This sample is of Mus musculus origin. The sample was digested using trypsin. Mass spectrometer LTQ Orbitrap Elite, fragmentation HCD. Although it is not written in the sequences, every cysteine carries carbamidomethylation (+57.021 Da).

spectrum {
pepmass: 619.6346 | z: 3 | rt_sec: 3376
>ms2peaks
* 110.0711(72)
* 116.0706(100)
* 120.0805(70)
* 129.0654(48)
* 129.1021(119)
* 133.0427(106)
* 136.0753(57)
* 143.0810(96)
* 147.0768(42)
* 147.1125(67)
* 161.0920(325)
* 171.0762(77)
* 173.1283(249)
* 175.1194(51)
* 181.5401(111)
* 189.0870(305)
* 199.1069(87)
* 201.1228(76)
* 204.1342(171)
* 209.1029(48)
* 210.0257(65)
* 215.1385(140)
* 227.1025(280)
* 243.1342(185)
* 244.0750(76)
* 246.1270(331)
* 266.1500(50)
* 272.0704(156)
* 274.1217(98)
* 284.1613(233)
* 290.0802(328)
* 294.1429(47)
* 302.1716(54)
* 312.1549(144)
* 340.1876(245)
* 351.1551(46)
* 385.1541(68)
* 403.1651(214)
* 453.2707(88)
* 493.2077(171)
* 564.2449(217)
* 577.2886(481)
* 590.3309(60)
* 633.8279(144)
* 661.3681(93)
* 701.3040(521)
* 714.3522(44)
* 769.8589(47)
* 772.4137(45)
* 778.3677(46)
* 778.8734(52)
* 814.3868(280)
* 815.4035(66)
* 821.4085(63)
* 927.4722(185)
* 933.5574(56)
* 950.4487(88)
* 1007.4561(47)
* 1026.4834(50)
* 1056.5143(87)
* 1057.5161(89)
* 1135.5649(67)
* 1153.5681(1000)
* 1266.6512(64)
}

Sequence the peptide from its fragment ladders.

The precursor ion (m/z 619.6346, charge 3+) has a neutral mass of 1855.882 Da.

y series from the C-terminal end, starting value H2O + H+ (19.018):
y1 147.1125: +128.0947 = K
y2 204.1342: +57.0217 = G
y4 493.2077: +289.0735 = a gap that may be C(+57.02) + E (this step gives no order)
y5 564.2449: +71.0372 = A
y6 701.3040: +137.0591 = H
y7 814.3868: +113.0828 = L/I
y8 927.4722: +113.0854 = L/I
y9 1056.5143: +129.0421 = E
y10 1153.5681: +97.0538 = P
y11 1266.6512: +113.0831 = L/I
Last y ion to MH+: 590.24 = a gap, not read here

From the N-terminus, the b series, with one proton (1.007) as its origin:
b2 189.0870: +188.0797 = a gap that may be G + M, or S + T (this step gives no order)
b3 302.1716: +113.0846 = L/I

b 302.1716 plus y 1266.6512 differs from the neutral mass plus two protons by 289.07 = a gap that may be C(+57.02) + E (this step gives no order)

These steps get as far as [gap 188.0797]L[gap 289.07]LPELLHA[gap 289.0735]GK, leaving the gaps open. L = Leu or Ile.

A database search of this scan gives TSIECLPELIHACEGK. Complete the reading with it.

TS accounts for the 188.0797 gap (calc. 188.080).
EC(+57.02) accounts for the 289.07 gap (calc. 289.073).
C(+57.02)E accounts for the 289.0735 gap (calc. 289.073).
Total: 1855.881 Da calculated, 1855.882 Da from the precursor.

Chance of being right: 0.99
Peak assignments: {"imm(H)": 110.0711, "y1-18": 129.1021, "imm(C(cam))": 133.0427, "y1": 147.1125, "a2": 161.0920, "b2-18": 171.0762, "int. SI-28": 173.1283, "b2": 189.0870, "int. PE-28": 199.1069, "int. SI": 201.1228, "y2": 204.1342, "int. HA": 209.1029, "int. IE-28": 215.1385, "int. PE": 227.1025, "int. IE": 243.1342, "int. CL-28": 246.1270, "int. EC-18": 272.0704, "int. CL": 274.1217, "b3-18": 284.1613, "int. EC": 290.0802, "b3": 302.1716, "int. LPE": 340.1876, "y6^2+": 351.1551, "int. IEC-18": 385.1541, "int. IEC": 403.1651, "int. LPEL": 453.2707, "y4": 493.2077, "y5": 564.2449, "y10^2+": 577.2886, "int. PELIH": 590.3309, "y11^2+": 633.8279, "int. PELIHA": 661.3681, "y6": 701.3040, "y13-17^2+": 769.8589, "y13^2+": 778.3677, "y13^2+ isotope": 778.8734, "y7": 814.3868, "y8": 927.4722, "y9": 1056.5143, "y9 isotope": 1057.5161, "y10-18": 1135.5649, "y10": 1153.5681, "y11": 1266.6512}